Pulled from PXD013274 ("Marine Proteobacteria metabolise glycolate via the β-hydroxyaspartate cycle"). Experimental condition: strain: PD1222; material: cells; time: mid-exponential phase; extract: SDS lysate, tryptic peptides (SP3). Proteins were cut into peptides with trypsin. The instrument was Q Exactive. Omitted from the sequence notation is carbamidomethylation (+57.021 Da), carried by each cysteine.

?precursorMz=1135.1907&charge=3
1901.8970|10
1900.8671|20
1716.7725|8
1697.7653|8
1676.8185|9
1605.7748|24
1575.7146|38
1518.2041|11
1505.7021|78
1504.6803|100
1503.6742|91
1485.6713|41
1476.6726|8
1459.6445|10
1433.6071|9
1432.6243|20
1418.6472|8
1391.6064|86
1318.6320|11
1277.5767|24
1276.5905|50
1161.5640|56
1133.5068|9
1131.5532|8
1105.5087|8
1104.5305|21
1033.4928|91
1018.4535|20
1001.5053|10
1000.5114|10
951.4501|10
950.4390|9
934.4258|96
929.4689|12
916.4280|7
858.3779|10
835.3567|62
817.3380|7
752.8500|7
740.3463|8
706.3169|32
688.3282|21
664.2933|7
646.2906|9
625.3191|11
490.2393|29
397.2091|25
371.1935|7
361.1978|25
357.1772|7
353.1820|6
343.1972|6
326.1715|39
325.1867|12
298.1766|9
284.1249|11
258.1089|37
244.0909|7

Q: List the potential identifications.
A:
#1 EGAIDGGEGLDRDFAPDIALDDGAVVETDEWR, probability 99%

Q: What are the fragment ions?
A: {"int GGE": 244.0909, "b3": 258.1089, "int APD": 284.1249, "int PDI": 326.1715, "a4": 343.1972, "b4-H2O": 353.1820, "int GAID": 357.1772, "y2": 361.1978, "b4": 371.1935, "int APDI": 397.2091, "y3": 490.2393, "int PDIALD": 625.3191, "y5": 706.3169, "y13++": 752.8500, "y6-H2O": 817.3380, "y6": 835.3567, "b17++": 858.3779, "y7-H2O": 916.4280, "y7": 934.4258, "b19++": 950.4390, "y8": 1033.4928, "y9": 1104.5305, "y10": 1161.5640, "y11": 1276.5905, "y12": 1391.6064, "b14": 1432.6243, "b15-H2O": 1485.6713, "b15": 1503.6742, "y13": 1504.6803, "y14": 1575.7146, "b17-H2O": 1697.7653, "y17": 1900.8671}
Another precursor seems to contribute: TAAYDAAVSTWMAGAIGEETPR (2+, m/z 1134.53): b7 664.2933, y6 688.3282, y9 929.4689, y10 1000.5114, y14 1505.7021